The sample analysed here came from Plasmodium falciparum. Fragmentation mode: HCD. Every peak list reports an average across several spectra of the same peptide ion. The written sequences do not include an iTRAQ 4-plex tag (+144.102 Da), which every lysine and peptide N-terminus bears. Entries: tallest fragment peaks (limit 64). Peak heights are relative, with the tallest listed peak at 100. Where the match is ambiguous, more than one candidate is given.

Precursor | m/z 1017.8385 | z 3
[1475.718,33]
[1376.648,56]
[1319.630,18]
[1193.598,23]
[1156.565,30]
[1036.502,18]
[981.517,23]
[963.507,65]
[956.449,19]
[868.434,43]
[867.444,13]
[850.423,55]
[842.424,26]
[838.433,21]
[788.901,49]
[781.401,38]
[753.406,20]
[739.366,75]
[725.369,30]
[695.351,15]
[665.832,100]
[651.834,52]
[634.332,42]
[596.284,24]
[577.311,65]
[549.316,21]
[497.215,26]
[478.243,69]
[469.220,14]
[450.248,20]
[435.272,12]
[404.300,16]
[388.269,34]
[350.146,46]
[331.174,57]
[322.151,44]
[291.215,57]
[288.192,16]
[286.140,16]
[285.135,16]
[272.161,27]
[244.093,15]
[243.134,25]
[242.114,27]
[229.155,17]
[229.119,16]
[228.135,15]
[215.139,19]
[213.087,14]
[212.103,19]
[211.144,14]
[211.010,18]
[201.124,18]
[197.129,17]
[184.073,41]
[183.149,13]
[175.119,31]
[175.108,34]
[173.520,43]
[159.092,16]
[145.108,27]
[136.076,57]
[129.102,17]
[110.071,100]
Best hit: ADFVGFSIPDHFVVGYSLDYNEIFR, probability 99%
Chemical formula: C142[13C]3H203N32[15N]O40; Calculated monoisotopic mass: 3050.4936 Da; Share of listed intensity explained: 70%; Bonds covered: 17 of 24; Residues the ladder does not order: A1-D2, P9-D10, S17-L18, D19-E22, I23-F24
Fragment annotation:
[1475.718,33] "y12"
[1376.648,56] "y11"
[1319.630,18] "y10"
[1193.598,23] "b10"
[1156.565,30] "y9"
[1036.502,18] "none"
[981.517,23] "b8"
[963.507,65] "b8-H2O"
[956.449,19] "y7"
[868.434,43] "b7"
[867.444,13] "none"
[850.423,55] "b7-H2O"
[842.424,26] "none"
[838.433,21] "b14^2+"
[788.901,49] "b13^2+"
[781.401,38] "b6"
[753.406,20] "a6"
[739.366,75] "b12^2+"
[725.369,30] "none"
[695.351,15] "internal PDHFVV"
[665.832,100] "b11^2+"
[651.834,52] "none"
[634.332,42] "b5"
[596.284,24] "internal PDHFV"
[577.311,65] "b4"
[549.316,21] "a4"
[497.215,26] "internal PDHF"
[478.243,69] "b3"
[469.220,14] "none"
[450.248,20] "a3"
[435.272,12] "y3"
[404.300,16] "none"
[388.269,34] "none"
[350.146,46] "internal PDH"
[331.174,57] "b2"
[322.151,44] "none"
[291.215,57] "none"
[288.192,16] "none"
[286.140,16] "none"
[285.135,16] "internal HF"
[272.161,27] "none"
[244.093,15] "internal NE"
[243.134,25] "internal EI"
[242.114,27] "none"
[229.155,17] "none"
[229.119,16] "internal LD"
[228.135,15] "none"
[215.139,19] "internal EI-CO"
[213.087,14] "internal PD"
[212.103,19] "none"
[211.144,14] "internal IP"
[211.010,18] "none"
[201.124,18] "internal SI"
[197.129,17] "none"
[184.073,41] "none"
[183.149,13] "internal IP-CO"
[175.119,31] "y1"
[175.108,34] "none"
[173.520,43] "none"
[159.092,16] "none"
[145.108,27] "tag ion"
[136.076,57] "Imm-Y"
[129.102,17] "none"
[110.071,100] "Imm-H"